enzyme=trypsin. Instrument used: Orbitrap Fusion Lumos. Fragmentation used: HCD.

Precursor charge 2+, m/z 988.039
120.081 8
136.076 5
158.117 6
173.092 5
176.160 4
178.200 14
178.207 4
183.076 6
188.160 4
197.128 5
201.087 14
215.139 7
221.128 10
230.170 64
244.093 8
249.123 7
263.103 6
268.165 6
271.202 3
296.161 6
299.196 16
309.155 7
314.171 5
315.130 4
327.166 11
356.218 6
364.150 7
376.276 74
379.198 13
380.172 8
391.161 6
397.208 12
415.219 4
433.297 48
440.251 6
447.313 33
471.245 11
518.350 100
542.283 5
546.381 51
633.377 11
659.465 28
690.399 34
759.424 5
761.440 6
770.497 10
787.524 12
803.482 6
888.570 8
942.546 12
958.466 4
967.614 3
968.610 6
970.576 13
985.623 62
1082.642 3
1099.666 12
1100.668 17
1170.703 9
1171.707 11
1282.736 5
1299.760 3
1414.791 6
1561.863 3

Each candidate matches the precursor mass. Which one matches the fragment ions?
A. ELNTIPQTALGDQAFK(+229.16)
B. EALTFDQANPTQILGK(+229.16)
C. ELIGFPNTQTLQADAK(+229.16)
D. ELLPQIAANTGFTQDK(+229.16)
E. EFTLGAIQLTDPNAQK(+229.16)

B: EALTFDQANPTQILGK(+229.16).

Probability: 0.99
Labelled peaks: 120.081 [imm F], 173.092 [a2], 183.076 [b2-H2O], 197.128 [internal LT-H2O], 201.087 [b2], 215.139 [internal LT], 221.128 [internal TF-CO], 230.170 [tag ion], 244.093 [internal DQ], 249.123 [internal TF], 263.103 [internal FD], 296.161 [b3-H2O], 309.155 [internal PTQ-H2O], 314.171 [b3], 315.130 [internal DQA], 327.166 [internal PTQ], 364.150 [internal TFD], 376.276 [y1], 391.161 [internal FDQ], 397.208 [b4-H2O], 415.219 [b4], 433.297 [y2], 440.251 [internal PTQI], 546.381 [y3], 659.465 [y4], 770.497 [y5-NH3], 787.524 [y5], 888.570 [y6], 967.614 [y7-H2O], 985.623 [y7], 1082.642 [y8-NH3], 1099.666 [y8], 1170.703 [y9], 1171.707 [y9 isotope]